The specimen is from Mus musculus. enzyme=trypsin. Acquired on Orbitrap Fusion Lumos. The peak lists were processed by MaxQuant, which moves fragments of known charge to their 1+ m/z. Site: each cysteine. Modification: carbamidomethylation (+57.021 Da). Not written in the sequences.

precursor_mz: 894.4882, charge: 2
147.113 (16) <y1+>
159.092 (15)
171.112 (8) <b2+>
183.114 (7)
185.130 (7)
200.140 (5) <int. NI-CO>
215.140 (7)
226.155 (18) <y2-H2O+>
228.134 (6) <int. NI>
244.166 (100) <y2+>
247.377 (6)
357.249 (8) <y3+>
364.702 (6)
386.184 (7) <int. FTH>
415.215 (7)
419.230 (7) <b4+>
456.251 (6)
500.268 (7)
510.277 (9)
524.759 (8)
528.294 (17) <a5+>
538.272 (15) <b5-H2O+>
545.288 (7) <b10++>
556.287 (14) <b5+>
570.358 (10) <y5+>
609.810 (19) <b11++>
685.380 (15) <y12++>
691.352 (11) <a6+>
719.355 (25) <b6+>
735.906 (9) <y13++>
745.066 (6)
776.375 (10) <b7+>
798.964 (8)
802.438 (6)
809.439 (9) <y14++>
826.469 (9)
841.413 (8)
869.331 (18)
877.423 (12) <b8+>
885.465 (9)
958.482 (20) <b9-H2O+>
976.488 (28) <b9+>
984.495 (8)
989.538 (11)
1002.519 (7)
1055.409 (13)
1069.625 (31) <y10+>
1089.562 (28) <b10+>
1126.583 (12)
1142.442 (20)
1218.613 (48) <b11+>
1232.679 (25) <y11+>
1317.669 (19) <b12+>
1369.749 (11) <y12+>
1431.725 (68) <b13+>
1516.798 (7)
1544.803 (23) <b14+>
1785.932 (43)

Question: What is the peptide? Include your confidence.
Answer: AVFTHYGTVLEVNIPK, 0.99

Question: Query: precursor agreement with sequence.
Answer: A theoretical m/z of 894.4882 puts the error at 0.0 ppm.

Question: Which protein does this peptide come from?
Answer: RNA-binding protein 28 (Rbm28, Q8CGC6), residues 132 to 147.

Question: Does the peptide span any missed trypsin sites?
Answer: Zero.

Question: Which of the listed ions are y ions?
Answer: y1, y2, y3, y5, y10, y11, y12, y13 and y14.